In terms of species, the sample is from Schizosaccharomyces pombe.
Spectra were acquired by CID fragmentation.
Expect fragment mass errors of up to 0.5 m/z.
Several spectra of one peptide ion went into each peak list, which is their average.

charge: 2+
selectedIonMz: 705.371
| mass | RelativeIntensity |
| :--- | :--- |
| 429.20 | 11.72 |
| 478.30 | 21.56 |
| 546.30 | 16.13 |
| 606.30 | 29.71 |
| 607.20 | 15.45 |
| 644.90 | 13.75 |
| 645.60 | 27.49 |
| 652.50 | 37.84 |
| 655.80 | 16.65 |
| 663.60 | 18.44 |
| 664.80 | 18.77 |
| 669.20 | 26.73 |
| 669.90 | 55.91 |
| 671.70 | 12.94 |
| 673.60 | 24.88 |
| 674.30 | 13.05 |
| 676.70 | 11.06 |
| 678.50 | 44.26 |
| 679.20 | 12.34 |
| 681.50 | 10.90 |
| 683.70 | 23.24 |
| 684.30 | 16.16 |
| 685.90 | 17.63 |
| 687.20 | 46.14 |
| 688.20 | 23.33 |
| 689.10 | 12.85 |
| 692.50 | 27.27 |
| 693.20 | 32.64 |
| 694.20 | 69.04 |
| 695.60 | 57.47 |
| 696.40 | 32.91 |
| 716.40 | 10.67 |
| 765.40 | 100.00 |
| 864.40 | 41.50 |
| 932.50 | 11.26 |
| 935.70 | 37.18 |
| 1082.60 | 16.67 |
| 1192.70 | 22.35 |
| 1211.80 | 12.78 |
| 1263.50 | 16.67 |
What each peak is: 478.30 y4; 694.20 y6 +SE; 765.40 y7 +A; 864.40 y8 +V; 935.70 y9 +A; 1082.60 y10 +M[Oxidation]; 1211.80 y11 +E; 606.30 y11(2+); 655.80 y12(2+) +V; 546.30 b5; 716.40 b7 +VA; 932.50 b9 +SE; 1192.70 b11 +FL; 1263.50 b12 +A
Interpretation: VVEM[Oxidation]AVASEFLAK, 99%
Molecular formula: C63H104N14O20S; Backbone bonds with an ion: 10 of 12; Protein: Galactokinase (gal1, Q9HDU2); Location: 270-282; Protein's organism: Schizosaccharomyces pombe; Stretches of unproven order: S8-E9, F10-L11